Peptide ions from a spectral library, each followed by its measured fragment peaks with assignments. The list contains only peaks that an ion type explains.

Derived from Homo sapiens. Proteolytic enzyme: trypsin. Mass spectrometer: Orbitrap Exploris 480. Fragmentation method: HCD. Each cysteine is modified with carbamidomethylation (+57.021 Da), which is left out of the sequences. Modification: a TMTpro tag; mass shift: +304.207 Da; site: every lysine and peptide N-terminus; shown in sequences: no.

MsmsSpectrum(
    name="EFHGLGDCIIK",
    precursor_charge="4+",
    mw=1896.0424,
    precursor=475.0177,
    m_z=[451.32, 388.21, 530.77, 564.40, 359.70, 110.07, 581.33, 473.26, 434.26, 444.75, 718.38, 120.08, 305.21, 610.79, 690.39, 143.12, 171.11, 343.16, 553.33, 775.41, 521.77, 228.13, 195.09],
    int=[100.0, 81.4, 67.7, 40.4, 37.2, 36.8, 33.6, 19.7, 16.3, 15.8, 13.7, 9.9, 9.7, 8.2, 7.9, 7.6, 7.4, 5.1, 4.4, 3.1, 3.1, 2.7, 2.4],
    label=["y1", "b4++", "b7++", "y2", "b3++", "H immonium", "b2", "b6++", "b1", "b5++", "b3", "F immonium", "tag ion", "b8++", "a3", "internal GL-CO", "internal GL", "internal GLGD", "a2", "b4", "b7-H2O++", "internal GLG", "internal HG"]
)
Match probability: 0.99

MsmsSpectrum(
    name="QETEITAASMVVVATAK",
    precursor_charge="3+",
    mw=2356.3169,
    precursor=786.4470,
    m_z=[451.32, 792.41, 905.49, 522.36, 623.40, 305.21, 694.44, 1217.63, 562.32, 793.51, 1006.54, 663.36, 1077.58, 415.22, 892.58, 1148.61, 988.53],
    int=[100.0, 57.0, 42.2, 39.4, 38.3, 33.9, 30.7, 23.9, 17.2, 17.2, 15.7, 12.4, 11.6, 11.4, 9.4, 9.4, 9.0],
    label=["y1", "b4", "b5", "y2", "y3", "tag ion", "y4", "b9-H2O", "b2", "y5", "b6", "b3", "b7", "internal EITA", "y6", "b8", "b6-H2O"]
)
Match probability: 0.99